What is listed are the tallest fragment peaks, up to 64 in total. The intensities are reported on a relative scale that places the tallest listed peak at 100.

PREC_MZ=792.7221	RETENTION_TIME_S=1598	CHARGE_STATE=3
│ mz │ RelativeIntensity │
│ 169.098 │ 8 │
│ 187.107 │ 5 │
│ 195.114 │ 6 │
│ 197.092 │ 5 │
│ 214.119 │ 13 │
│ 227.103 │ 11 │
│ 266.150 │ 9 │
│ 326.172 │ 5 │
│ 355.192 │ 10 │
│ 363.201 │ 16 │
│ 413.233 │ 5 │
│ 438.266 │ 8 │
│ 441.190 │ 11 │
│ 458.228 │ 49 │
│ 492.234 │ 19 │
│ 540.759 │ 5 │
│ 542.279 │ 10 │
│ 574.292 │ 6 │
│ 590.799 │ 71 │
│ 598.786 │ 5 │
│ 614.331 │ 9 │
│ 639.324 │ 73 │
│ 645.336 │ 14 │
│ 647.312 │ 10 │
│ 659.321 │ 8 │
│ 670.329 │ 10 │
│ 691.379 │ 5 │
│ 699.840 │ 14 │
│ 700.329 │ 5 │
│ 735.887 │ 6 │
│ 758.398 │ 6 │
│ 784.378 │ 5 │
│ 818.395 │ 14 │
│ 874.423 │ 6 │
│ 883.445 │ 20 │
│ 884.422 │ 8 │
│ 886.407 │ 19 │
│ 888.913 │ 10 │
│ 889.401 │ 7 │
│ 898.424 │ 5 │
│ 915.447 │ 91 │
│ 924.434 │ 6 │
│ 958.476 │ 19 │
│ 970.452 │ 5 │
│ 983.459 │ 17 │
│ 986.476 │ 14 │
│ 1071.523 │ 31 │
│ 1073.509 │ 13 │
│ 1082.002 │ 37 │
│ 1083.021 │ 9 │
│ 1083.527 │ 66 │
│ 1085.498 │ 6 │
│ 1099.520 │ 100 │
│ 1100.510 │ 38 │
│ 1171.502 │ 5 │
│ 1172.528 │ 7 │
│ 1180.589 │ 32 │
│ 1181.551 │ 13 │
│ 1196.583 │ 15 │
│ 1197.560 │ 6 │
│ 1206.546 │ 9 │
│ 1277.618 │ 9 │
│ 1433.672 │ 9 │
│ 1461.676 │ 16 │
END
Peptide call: VNPFRPGDSEPPPAPGAQRAQMG 90%
Mods: none
Precursor error: +0.2 ppm
Bonds covered: 9 of 22
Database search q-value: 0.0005
Observed mass: 2375.144 Da
Stretches of unproven order: V1-N2, P3-R5, P6-D8, S9-E10, G16-G23
Peak identities: internal-PA 169.098; internal-PP 195.114; b2-NH3 197.092; b2 214.119; internal-EP 227.103; internal-PPA 266.150; internal-PPPA 363.201; y9(2+) 458.228; y11(2+) 542.279; y12(2+) 590.799; b11(2+) 598.786; b5 614.331; y13(2+) 639.324; b12(2+) 647.312; internal-PFRPGD 670.329; y8 818.395; b8 883.445; y9-NH3 898.424; y9 915.447; y10 986.476; a10 1071.523; y21-NH3(2+) 1073.509; y11 1083.527; b10 1099.520; y12 1180.589; b11 1196.583; y13 1277.618

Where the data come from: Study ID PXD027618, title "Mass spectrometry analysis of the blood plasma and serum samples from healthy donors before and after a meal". Sample organism: Homo sapiens. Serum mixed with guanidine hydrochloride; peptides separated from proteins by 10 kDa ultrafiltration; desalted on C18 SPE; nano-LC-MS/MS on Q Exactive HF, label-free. Recorded for this sample: material: blood serum; clinical group: healthy; extract: endogenous peptides (below 10 kDa ultrafiltrate, C18 desalted). Keep in mind that nobody digested this sample with a protease before measuring it. The spectra were recorded on Q Exactive HF.